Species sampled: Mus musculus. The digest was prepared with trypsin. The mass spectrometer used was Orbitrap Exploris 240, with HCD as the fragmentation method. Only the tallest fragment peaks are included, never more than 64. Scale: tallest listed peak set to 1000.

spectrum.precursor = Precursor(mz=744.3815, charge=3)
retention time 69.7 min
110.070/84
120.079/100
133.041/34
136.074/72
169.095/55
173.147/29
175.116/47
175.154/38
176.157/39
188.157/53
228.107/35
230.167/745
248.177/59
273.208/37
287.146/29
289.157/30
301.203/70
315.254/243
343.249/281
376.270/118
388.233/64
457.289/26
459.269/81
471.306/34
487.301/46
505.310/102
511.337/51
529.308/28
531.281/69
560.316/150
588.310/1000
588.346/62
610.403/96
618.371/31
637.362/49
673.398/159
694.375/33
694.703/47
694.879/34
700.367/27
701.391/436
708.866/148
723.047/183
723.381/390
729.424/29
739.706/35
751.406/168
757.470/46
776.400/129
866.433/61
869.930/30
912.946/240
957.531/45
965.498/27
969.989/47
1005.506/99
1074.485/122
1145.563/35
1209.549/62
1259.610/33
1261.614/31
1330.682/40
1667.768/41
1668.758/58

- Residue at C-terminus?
  It is lysine (K).

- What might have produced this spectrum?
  {"[TMT6plex]-LPAVFREC[Carbamidomethyl]VDYM[Oxidation]EK[TMT6plex]": 0.99}

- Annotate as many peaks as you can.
  y1 +K[TMT6plex] = 376.270; y2 +E = 505.310; b1 +[TMT6plex]-L = 343.249; b3 +PA = 511.337; b4 +V = 610.403; b5 +F = 757.470; b6++ +R = 457.289; b10++ = 708.866; y2-H2O = 487.301; y3-CH4SO = 588.346; y4-CH4SO = 751.406; y5-CH4SO = 866.433; y6-CH4SO = 965.498; a1 = 315.254; parent-CH4SO+++ = 723.047; immonium F = 120.079; immonium C(cam) = 133.041; immonium Y = 136.074; cleaved tag = 230.167; parent-CH4SO+++ M+1 = 723.381